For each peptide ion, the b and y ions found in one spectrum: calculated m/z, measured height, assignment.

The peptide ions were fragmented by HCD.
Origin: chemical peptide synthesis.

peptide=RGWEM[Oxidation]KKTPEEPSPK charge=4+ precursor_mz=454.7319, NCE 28
[147.113,450][y1]  [214.629,509][y4²⁺]  [244.166,725][y2]  [265.130,20][b4²⁺]  [279.150,20][y5²⁺]  [331.198,176][y3]  [338.647,39][b5²⁺]  [345.180,39][b8³⁺]
[377.531,39][b9³⁺]  [392.198,137][y7²⁺]  [400.209,176][b3]  [402.695,20][b6²⁺]  [420.545,215][b10³⁺]  [428.250,999][y4]  [429.892,235][y11³⁺]  [442.722,39][y8²⁺]
[463.559,666][b11³⁺]  [466.742,78][b7²⁺]  [495.910,176][b12³⁺]  [506.769,59][y9²⁺]  [517.266,157][b8²⁺]  [524.921,176][b13³⁺]  [529.252,333][b4]  [557.293,176][y5]
[570.817,78][y10²⁺]  [630.314,176][b10²⁺]  [644.334,59][y11²⁺]  [676.287,39][b5]  [686.336,98][y6]  [694.835,196][b11²⁺]  [783.388,59][y7]  [786.877,78][b13²⁺]

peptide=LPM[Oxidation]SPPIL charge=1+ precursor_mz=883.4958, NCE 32
[211.144,330][b2]  [245.186,70][y2]  [342.239,440][y3]  [445.212,90][b4]  [542.264,549][b5]  [639.317,20][b6]  [673.359,999][y6]  [752.401,50][b7]

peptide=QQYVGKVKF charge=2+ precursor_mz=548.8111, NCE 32
[166.086,280][y1]  [257.124,270][b2]  [294.181,789][y2]  [339.221,60][y6²⁺]  [393.250,200][y3]  [420.188,90][b3]  [420.753,140][y7²⁺]  [466.272,190][b8²⁺]
[484.782,30][y8²⁺]  [578.366,999][y5]  [677.434,539][y6]  [704.373,20][b6]  [803.441,70][b7]  [840.498,869][y7]  [968.556,30][y8]

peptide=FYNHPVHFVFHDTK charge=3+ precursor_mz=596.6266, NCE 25
[147.113,320][y1]  [248.160,839][y2]  [311.139,160][b2]  [363.187,70][y3]  [425.182,70][b3]  [447.229,60][y7²⁺]  [448.214,320][b7²⁺]  [500.246,140][y4]
[515.759,60][y8²⁺]  [521.748,330][b8²⁺]  [562.241,170][b4]  [565.293,70][y9²⁺]  [571.283,80][b9²⁺]  [613.819,400][y10²⁺]  [647.315,230][y5]  [682.349,170][y11²⁺]
[713.346,80][b11²⁺]  [739.370,589][y12²⁺]  [746.383,270][y6]  [758.362,90][b6]  [770.860,999][b12²⁺]  [820.902,200][y13²⁺]  [893.452,290][y7]  [895.421,170][b7]

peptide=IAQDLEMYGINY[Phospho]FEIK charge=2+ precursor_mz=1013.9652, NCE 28
[147.113,170][y1]  [185.128,70][b2]  [260.197,170][y2]  [313.187,180][b3]  [389.239,100][y3]  [428.214,410][b4]  [536.308,90][y4]  [541.298,90][b5]
[670.341,90][b6]  [779.338,100][y5]  [893.380,430][y6]  [964.444,80][b8]  [1006.465,210][y7]  [1063.486,999][y8]  [1226.549,699][y9]  [1357.590,689][y10]
[1486.632,350][y11]  [1599.716,100][y12]  [1714.743,100][y13]